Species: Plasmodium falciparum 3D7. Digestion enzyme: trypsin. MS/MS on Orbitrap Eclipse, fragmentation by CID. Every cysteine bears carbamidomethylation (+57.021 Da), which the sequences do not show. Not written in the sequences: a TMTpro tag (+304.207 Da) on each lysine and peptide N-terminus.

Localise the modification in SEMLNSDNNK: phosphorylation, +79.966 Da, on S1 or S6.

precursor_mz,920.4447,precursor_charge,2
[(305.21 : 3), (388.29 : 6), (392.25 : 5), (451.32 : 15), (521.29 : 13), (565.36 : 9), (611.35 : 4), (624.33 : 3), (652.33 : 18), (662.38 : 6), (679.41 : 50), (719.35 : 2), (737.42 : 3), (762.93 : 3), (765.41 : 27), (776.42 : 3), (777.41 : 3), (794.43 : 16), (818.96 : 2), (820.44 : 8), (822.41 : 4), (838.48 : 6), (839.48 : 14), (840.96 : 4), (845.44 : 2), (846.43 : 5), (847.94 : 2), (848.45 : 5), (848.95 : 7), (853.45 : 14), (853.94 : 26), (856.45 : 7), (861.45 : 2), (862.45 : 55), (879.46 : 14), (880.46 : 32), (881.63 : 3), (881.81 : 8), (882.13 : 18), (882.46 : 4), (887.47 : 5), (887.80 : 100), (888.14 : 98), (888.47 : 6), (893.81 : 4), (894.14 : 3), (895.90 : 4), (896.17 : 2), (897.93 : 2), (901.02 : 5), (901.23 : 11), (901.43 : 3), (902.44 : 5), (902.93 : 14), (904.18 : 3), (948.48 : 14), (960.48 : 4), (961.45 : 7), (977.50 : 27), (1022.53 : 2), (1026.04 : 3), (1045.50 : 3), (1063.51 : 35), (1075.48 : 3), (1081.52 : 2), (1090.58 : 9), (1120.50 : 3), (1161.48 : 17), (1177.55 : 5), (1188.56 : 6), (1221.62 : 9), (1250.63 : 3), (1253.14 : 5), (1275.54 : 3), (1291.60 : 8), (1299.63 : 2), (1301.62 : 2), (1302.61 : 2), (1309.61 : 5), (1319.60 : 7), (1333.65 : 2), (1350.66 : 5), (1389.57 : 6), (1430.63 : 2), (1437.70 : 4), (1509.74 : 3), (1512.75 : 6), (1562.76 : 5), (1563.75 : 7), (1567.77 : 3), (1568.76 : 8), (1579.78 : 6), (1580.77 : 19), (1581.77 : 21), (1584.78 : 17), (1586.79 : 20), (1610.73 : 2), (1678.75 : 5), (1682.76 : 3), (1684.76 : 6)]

Take b3 at 652.33, b4 at 765.41 and b5 at 879.46: this evidence fits S6 and not S1. Result: site S6, SEMLNS(+79.97)DNNK.

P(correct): 0.99
Peak annotations:
305.21  whole tag
392.25  b1
451.32  y1
521.29  b2
565.36  y2
624.33  a3
652.33  b3
662.38  y3-NH3
679.41  y3
737.42  a4
765.41  b4
776.42  y4-H2O
777.41  y4-NH3
794.43  y4
861.45  b5-H2O
879.46  b5
948.48  b6-H3PO4
977.50  y6-H3PO4
1063.51  b7-H3PO4
1075.48  y6
1090.58  y7-H3PO4
1161.48  b7
1177.55  b8-H3PO4
1188.56  y7
1221.62  y8-H3PO4
1291.60  b9-H3PO4
1319.60  y8
1350.66  y9-H3PO4
1389.57  b9
1430.63  y9-H2O